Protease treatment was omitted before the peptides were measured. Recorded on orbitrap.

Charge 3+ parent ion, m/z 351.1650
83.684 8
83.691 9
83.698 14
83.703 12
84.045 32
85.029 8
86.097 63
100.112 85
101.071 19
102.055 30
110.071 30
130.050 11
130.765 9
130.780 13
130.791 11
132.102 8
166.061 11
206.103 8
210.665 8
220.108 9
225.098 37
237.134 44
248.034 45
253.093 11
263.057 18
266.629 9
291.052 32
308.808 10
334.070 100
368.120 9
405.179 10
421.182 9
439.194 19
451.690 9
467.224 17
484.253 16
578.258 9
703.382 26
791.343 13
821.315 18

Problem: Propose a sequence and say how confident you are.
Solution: VHDSESHQL
Assignment confidence: very strong

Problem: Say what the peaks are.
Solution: 86.097 (immonium L/I); 237.134 (b2); 84.045 (immonium E-H2O); 102.055 (immonium E); 110.071 (immonium H); 439.194 (b4); 101.071 (immonium Q); 467.224 (y4-NH3); 484.253 (y4); 451.690 (b8-H2O(2+)); 421.182 (b4-H2O); 132.102 (y1)

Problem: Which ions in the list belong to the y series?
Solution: y1 and y4.

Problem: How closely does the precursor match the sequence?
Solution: Calculated m/z 351.1650 implies an error of +0.1 ppm.

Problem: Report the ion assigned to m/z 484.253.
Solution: m/z 484.253 is assigned as y4, that is, the last 4 residues (SHQL), charge 1+.

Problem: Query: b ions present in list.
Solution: b2 and b4.